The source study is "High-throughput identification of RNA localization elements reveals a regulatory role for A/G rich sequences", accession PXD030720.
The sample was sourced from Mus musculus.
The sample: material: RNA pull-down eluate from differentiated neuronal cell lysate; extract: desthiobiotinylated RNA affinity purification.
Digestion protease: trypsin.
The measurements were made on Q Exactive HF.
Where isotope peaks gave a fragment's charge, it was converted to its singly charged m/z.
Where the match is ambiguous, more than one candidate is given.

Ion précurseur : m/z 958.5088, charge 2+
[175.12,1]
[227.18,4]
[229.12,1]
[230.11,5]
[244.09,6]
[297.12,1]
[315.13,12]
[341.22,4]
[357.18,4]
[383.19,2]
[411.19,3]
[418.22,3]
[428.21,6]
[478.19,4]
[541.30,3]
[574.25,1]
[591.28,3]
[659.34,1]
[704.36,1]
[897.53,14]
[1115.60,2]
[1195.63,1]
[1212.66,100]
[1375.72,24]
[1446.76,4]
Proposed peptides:
#1 ILNEAYPSMPVGIIGWR (confidence 0.99)
Modified residues: none
Chemical formula: C89H138N22O23S
Share of listed intensity explained: 92%
Backbone bonds with an ion: 9 of 16
Protein match: Translation initiation factor IF-2, mitochondrial (Mtif2, Q91YJ5)
Precursor neutral mass: 1915.003 Da
Residues the ladder does not order: S8-M9, P10-I14, G15-W16
Annotation:
175.12: y(1)+
418.22: y(3)+
897.53: y(8)+
1115.60: y(10)+
1212.66: y(11)+
1375.72: y(12)+
1446.76: y(13)+
227.18: b(2)+
341.22: b(3)+
541.30: b(5)+
704.36: b(6)+
1195.63: y(11)-NH3+
244.09: internal-NE
297.12: internal-NEA-H2O
315.13: internal-NEA
357.18: internal-LNE
428.21: internal-LNEA
478.19: internal-NEAY